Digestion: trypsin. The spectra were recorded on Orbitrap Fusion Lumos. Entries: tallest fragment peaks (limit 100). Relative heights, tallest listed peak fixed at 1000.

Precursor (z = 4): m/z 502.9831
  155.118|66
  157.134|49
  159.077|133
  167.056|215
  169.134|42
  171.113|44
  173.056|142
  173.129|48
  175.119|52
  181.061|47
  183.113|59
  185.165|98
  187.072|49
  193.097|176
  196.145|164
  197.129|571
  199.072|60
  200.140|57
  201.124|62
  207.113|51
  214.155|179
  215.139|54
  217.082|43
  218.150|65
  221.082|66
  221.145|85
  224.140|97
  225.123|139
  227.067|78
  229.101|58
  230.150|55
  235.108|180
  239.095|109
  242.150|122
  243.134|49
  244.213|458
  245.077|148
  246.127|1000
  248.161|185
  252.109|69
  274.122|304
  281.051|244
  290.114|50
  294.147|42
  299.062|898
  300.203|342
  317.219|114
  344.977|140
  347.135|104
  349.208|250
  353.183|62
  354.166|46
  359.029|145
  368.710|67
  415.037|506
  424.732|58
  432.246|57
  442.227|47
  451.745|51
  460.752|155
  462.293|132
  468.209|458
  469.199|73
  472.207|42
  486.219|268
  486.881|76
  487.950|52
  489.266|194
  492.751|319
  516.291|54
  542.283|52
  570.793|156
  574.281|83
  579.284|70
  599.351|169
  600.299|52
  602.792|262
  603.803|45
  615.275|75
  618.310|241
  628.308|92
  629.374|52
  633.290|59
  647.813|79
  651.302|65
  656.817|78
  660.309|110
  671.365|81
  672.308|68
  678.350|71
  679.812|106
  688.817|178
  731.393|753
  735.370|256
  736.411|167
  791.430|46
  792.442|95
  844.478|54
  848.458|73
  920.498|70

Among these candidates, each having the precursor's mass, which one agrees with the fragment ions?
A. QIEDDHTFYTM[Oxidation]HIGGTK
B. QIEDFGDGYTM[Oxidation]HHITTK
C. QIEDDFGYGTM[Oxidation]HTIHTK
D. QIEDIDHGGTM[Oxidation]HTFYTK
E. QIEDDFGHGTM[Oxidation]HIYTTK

It's B: QIEDFGDGYTM[Oxidation]HHITTK.

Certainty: 0.99
Peak identities: 248.161: y2+, 349.208: y3+, 462.293: y4+, 599.351: y5+, 736.411: y6+, 368.710: y6++, 442.227: y7++, 492.751: y8++, 574.281: y9++, 602.792: y10++, 660.309: y11++, 688.817: y12++, 242.150: b2+, 486.219: b4+, 633.290: b5+, 230.150: y2-H2O+, 920.498: y8-CH4SO+, 460.752: y8-CH4SO++, 542.283: y9-CH4SO++, 570.793: y10-CH4SO++, 628.308: y11-CH4SO++, 651.302: y11-H2O++, 656.817: y12-CH4SO++, 679.812: y12-H2O++, 224.140: b2-H2O+, 225.123: b2-NH3+, 353.183: b3-H2O+, 354.166: b3-NH3+, 468.209: b4-H2O+, 615.275: b5-H2O+, 214.155: a2+